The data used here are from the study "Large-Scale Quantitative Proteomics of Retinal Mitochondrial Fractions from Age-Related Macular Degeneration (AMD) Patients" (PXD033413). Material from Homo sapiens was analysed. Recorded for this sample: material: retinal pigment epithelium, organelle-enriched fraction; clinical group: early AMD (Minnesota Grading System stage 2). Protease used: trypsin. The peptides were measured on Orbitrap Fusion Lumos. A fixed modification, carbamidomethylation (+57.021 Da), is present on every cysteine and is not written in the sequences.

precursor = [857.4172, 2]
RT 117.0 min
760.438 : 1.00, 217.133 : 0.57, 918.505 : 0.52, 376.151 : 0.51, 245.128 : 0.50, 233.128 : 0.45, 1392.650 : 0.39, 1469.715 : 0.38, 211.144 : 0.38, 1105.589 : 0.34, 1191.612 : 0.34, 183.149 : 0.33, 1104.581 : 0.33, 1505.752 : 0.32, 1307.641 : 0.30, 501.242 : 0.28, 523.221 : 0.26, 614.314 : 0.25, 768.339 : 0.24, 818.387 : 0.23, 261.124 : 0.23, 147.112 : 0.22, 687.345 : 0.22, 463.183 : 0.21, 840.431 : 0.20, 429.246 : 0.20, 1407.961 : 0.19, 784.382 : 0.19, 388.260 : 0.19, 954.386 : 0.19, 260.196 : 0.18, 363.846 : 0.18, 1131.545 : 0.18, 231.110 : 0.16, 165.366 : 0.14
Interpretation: FPYDSWGTPFQQLK 99%
Chemical formula: C83H112N18O22 | Theoretical neutral mass: 1712.8199 Da | Error: -0.0 ppm | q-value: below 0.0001 | Source protein: Dual specificity mitogen-activated protein kinase kinase 6 (MAP2K6, P52564) | Protein positions: 255-268 | Measured neutral mass: 1712.820 Da | Stretches of unproven order: F1-P2, Y3-D4, G7-T8, P9-Q11
Matched peaks: 147.112 -> y1 | 217.133 -> a2 | 233.128 -> internal PY-CO | 245.128 -> b2 | 260.196 -> y2 | 261.124 -> internal PY | 376.151 -> internal PYD | 388.260 -> y3 | 463.183 -> internal PYDS | 501.242 -> internal PFQQ | 523.221 -> b4 | 760.438 -> y6 | 918.505 -> y8 | 954.386 -> b8 | 1104.581 -> y9 | 1105.589 -> y9+i | 1191.612 -> y10 | 1469.715 -> y12